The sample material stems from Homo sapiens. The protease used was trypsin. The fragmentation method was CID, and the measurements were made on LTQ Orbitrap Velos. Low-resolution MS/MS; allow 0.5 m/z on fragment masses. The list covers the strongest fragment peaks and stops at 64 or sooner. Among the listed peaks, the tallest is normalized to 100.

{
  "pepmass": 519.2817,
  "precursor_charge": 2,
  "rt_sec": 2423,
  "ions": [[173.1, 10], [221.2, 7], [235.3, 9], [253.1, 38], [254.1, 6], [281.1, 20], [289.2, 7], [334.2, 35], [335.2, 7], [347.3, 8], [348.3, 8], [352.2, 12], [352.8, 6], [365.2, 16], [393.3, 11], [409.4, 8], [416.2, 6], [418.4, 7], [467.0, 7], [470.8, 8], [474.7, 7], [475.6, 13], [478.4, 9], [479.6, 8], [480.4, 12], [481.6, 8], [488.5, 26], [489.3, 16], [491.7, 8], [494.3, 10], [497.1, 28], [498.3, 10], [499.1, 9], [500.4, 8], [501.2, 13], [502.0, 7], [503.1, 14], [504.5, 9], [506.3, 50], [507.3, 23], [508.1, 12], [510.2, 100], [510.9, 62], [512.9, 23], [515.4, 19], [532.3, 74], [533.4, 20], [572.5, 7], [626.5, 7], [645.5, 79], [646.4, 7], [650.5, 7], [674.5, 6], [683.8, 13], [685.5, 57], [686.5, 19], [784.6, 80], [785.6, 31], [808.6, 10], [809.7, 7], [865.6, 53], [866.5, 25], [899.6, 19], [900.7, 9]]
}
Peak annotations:
289.2	y3 +AAK
532.3	y6 +GSV
645.5	y7 +L
808.6	y8 +Y
865.6	y9 +G
173.1	b2 +AT
393.3	b4 +GY
506.3	b5 +L
650.5	b7 +GS
515.4	y6-NH3
365.2	a4
510.2	precursor-H2O(2+)
533.4	y6 isotope
646.4	y7 isotope
809.7	y8 isotope
866.5	y9 isotope
Suggested sequence: ATGYLGSVAAK [high, 99%]
PTMs: none
Molecular formula: C46H76N12O15
Monoisotopic mass: 1036.5553 Da
Mass error: -6.2 ppm
Backbone bonds with an ion: 6 of 10
From protein: Protein Wiz (WIZ, O95785)
Species: Homo sapiens